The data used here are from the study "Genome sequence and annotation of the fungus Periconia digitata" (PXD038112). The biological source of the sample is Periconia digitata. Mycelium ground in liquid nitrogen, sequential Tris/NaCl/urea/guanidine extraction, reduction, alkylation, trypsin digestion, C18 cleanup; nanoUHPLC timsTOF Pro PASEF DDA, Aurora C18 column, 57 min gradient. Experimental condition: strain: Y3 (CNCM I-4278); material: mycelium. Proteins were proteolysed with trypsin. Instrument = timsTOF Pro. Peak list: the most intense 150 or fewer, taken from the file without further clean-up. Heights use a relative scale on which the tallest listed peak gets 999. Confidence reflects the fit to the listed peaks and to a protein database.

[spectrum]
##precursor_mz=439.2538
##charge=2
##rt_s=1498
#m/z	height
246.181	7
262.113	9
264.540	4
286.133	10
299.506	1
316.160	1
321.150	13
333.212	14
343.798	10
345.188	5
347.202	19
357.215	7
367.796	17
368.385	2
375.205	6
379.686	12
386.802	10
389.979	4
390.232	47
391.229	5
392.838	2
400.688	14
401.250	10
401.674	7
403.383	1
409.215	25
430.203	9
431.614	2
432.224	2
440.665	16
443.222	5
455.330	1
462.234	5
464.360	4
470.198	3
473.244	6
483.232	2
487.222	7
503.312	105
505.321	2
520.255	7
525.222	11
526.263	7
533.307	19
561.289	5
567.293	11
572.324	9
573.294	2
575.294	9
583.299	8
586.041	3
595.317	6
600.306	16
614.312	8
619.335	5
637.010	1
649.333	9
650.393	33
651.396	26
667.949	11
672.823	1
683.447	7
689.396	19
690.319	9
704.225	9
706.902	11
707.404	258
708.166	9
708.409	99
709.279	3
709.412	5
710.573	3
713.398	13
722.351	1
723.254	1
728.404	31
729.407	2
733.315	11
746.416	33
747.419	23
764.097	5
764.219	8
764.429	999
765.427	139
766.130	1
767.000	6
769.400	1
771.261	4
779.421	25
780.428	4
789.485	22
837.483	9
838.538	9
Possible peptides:
#1 LGGFLGSVK [0.99]
Mods: none
Cleavages seen: 7 of 8
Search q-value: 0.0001
Source protein: BSD domain-containing protein (PDIGIT_LOCUS4894, A0A9W4U937)
Position in protein: 140-148
Species: Periconia digitata
Precursor neutral mass: 876.493 Da
Residues whose order the peaks leave open: V8-K9
Assignments: 246.181 y(2) | 333.212 y(3) | 375.205 b(4) | 390.232 y(4) | 503.312 y(5) | 650.393 y(6) | 651.396 y(6) isotope | 689.396 y(7)-H2O | 707.404 y(7) | 708.409 y(7) isotope | 709.412 y(7) 2nd isotope | 713.398 b(8)-H2O | 746.416 y(8)-H2O | 747.419 y(8)-H2O isotope | 764.429 y(8) | 765.427 y(8) isotope